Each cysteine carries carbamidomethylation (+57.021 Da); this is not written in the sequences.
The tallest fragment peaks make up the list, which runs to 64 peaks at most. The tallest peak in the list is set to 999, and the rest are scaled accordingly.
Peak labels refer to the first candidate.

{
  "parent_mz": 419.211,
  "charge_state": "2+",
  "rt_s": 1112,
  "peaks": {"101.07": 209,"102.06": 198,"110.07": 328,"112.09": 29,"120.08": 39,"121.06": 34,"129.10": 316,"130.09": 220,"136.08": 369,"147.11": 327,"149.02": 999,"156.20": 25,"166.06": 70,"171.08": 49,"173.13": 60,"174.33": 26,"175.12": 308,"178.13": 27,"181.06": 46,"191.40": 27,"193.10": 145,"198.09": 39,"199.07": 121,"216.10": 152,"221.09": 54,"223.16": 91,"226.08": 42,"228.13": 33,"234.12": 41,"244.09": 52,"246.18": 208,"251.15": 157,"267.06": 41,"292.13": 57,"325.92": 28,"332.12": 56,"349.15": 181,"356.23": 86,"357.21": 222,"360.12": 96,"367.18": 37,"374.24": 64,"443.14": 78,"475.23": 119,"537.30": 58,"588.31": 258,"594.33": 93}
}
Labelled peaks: {"147.11": "y1", "246.18": "y2", "374.24": "y3", "537.30": "y4", "594.33": "y5", "244.09": "b2", "129.10": "y1-H2O", "130.09": "y1-NH3", "356.23": "y3-H2O", "357.21": "y3-NH3", "226.08": "b2-H2O", "216.10": "a2", "349.15": "internal GYQ", "101.07": "immonium Q", "102.06": "immonium E", "136.08": "immonium Y"}
Peptide matches: {"NEGYQVK": "99%"}
PTMs: none; Bond coverage: 5 of 6; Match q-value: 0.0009; From protein: Arsenic transporter (FUT82_07725, A0A0B7GY92); Position in protein: 393-399; Residues the ladder does not order: N1-E2

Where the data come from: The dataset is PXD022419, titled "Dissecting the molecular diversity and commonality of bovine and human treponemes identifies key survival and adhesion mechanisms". The sample: material: cell pellet. The proteins underwent trypsin digestion. The instrument used was Q Exactive.